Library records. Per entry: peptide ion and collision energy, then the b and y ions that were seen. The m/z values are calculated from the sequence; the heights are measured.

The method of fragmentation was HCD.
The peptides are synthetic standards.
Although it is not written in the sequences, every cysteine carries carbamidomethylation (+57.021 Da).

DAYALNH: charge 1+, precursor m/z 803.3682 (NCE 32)
add_peak(350.13, 999) (b3)
add_peak(270.12, 959) (y2)
add_peak(421.17, 849) (b4)
add_peak(156.08, 609) (y1)
add_peak(383.20, 310) (y3)
add_peak(454.24, 200) (y4)
add_peak(534.26, 170) (b5)
add_peak(617.30, 90) (y5)
add_peak(187.07, 60) (b2)

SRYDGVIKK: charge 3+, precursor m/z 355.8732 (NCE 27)
add_peak(579.25, 999) (b5)
add_peak(388.29, 480) (y3)
add_peak(522.23, 370) (b4)
add_peak(275.21, 340) (y2)
add_peak(678.32, 230) (b6)
add_peak(147.11, 190) (y1)
add_peak(272.69, 180) (y5^2)
add_peak(244.14, 140) (b2)
add_peak(194.65, 120) (y3^2)
add_peak(290.13, 100) (b5^2)
add_peak(407.20, 80) (b3)
add_peak(544.38, 70) (y5)
add_peak(244.18, 60) (y4^2)
add_peak(487.36, 60) (y4)
add_peak(791.40, 50) (b7)
add_peak(460.25, 30) (b8^2)
add_peak(261.62, 20) (b4^2)

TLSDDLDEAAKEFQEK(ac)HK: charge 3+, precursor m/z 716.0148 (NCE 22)
add_peak(966.45, 999) (y16^2)
add_peak(215.14, 180) (b2)
add_peak(922.94, 90) (y15^2)
add_peak(807.91, 30) (y13^2)
add_peak(865.42, 30) (y14^2)
add_peak(302.17, 20) (b3)
add_peak(645.31, 20) (b6)
add_peak(751.37, 20) (y12^2)
add_peak(147.11, 10) (y1)
add_peak(629.33, 10) (y10^2)
add_peak(693.85, 10) (y11^2)
add_peak(1022.99, 10) (y17^2)

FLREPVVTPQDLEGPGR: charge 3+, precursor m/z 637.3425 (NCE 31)
add_peak(484.74, 999) (y9^2)
add_peak(968.48, 729) (y9)
add_peak(386.21, 569) (y4)
add_peak(743.37, 519) (y7)
add_peak(742.42, 470) (b6)
add_peak(942.54, 470) (b8)
add_peak(841.49, 430) (b7)
add_peak(515.26, 340) (y5)
add_peak(628.34, 320) (y6)
add_peak(871.43, 210) (y8)
add_peak(535.27, 140) (y10^2)
add_peak(471.77, 100) (b8^2)
add_peak(329.19, 90) (y3)
add_peak(546.30, 90) (b4)
add_peak(1069.53, 90) (y10)
add_peak(322.18, 70) (b5^2)
add_peak(417.26, 60) (b3)
add_peak(371.72, 50) (b6^2)
add_peak(643.36, 50) (b5)
add_peak(175.12, 40) (y1)
add_peak(421.25, 30) (b7^2)
add_peak(436.22, 30) (y8^2)
add_peak(1168.60, 20) (y11)
add_peak(1282.68, 20) (b11)
add_peak(261.16, 10) (b2)
add_peak(520.30, 10) (b9^2)
add_peak(1167.65, 10) (b10)

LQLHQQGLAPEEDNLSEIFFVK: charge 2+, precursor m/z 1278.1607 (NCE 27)
add_peak(989.55, 999) (b9)
add_peak(1566.77, 583) (y13)
add_peak(918.52, 416) (b8)
add_peak(748.41, 333) (b6)
add_peak(492.29, 250) (b4)
add_peak(540.32, 250) (y4)
add_peak(620.35, 250) (b5)
add_peak(1101.05, 250) (y19^2)
add_peak(1637.81, 250) (y14)
add_peak(393.25, 166) (y3)
add_peak(805.43, 166) (b7)
add_peak(1157.59, 166) (y20^2)
add_peak(1807.91, 166) (y16)
add_peak(951.96, 83) (b17^2)
add_peak(1082.04, 83) (b19^2)
add_peak(1096.60, 83) (y9)

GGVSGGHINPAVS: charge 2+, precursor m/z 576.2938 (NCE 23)
add_peak(474.24, 999) (b11^2)
add_peak(523.77, 719) (b12^2)
add_peak(947.47, 370) (b11)
add_peak(205.12, 170) (y2)
add_peak(438.72, 120) (b10^2)
add_peak(779.38, 110) (b9)
add_peak(373.21, 80) (y4)
add_peak(214.12, 20) (b3)
add_peak(390.19, 20) (b9^2)
add_peak(938.47, 20) (y10)
add_peak(106.05, 10) (y1)
add_peak(301.15, 10) (b4)
add_peak(665.34, 10) (b8)

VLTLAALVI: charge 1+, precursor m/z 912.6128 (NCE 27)
add_peak(569.37, 999) (b6)
add_peak(682.45, 509) (b7)
add_peak(498.33, 240) (b5)
add_peak(781.52, 150) (b8)
add_peak(314.21, 120) (b3)
add_peak(213.16, 60) (b2)
add_peak(427.29, 60) (b4)

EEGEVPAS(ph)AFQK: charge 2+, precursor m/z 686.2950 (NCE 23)
add_peak(828.37, 999) (y7)
add_peak(544.22, 210) (b5)
add_peak(927.43, 160) (y8)
add_peak(445.16, 140) (b4)
add_peak(1113.50, 90) (y10)
add_peak(259.09, 80) (b2)
add_peak(464.22, 50) (y8^2)
add_peak(147.11, 40) (y1)
add_peak(414.69, 40) (y7^2)
add_peak(316.11, 30) (b3)
add_peak(422.24, 30) (y3)
add_peak(660.28, 30) (y5)
add_peak(275.17, 20) (y2)
add_peak(557.25, 20) (y10^2)
add_peak(493.28, 10) (y4)

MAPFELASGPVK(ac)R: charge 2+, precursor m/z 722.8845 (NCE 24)
add_peak(621.85, 999) (y11^2)
add_peak(685.40, 220) (y6)
add_peak(756.44, 220) (y7)
add_peak(598.37, 180) (y5)
add_peak(869.52, 130) (y8)
add_peak(541.35, 80) (y4)
add_peak(998.56, 80) (y9)
add_peak(689.33, 70) (b6)
add_peak(657.36, 50) (y12^2)
add_peak(760.37, 50) (b7)
add_peak(1242.68, 50) (y11)
add_peak(576.25, 40) (b5)
add_peak(203.08, 30) (b2)
add_peak(847.40, 30) (b8)
add_peak(1145.63, 30) (y10)
add_peak(175.12, 20) (y1)
add_peak(345.22, 20) (y2)
add_peak(904.42, 20) (b9)
add_peak(300.14, 10) (b3)
add_peak(447.21, 10) (b4)

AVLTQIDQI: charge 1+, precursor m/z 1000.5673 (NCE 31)
add_peak(284.20, 999) (b3)
add_peak(513.30, 801) (b5)
add_peak(171.11, 768) (b2)
add_peak(385.24, 724) (b4)
add_peak(626.39, 406) (b6)
add_peak(375.19, 176) (y3)
add_peak(260.16, 165) (y2)
add_peak(741.41, 154) (b7)
add_peak(616.33, 110) (y5)
add_peak(488.27, 88) (y4)
add_peak(717.38, 88) (y6)
add_peak(869.47, 88) (b8)

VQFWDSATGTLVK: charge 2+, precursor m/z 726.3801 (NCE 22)
add_peak(228.13, 999) (b2)
add_peak(1224.63, 909) (y11)
add_peak(1077.56, 360) (y10)
add_peak(375.20, 320) (b3)
add_peak(891.48, 310) (y9)
add_peak(612.82, 160) (y11^2)
add_peak(776.45, 140) (y8)
add_peak(676.85, 110) (y12^2)
add_peak(618.38, 90) (y6)
add_peak(561.28, 80) (b4)
add_peak(147.11, 60) (y1)
add_peak(517.33, 60) (y5)
add_peak(676.31, 60) (b5)
add_peak(689.42, 60) (y7)
add_peak(246.18, 30) (y2)
add_peak(359.27, 30) (y3)
add_peak(460.31, 20) (y4)
add_peak(834.38, 20) (b7)
add_peak(1206.58, 20) (b11)
add_peak(1305.65, 20) (b12)
add_peak(763.34, 10) (b6)
add_peak(935.43, 10) (b8)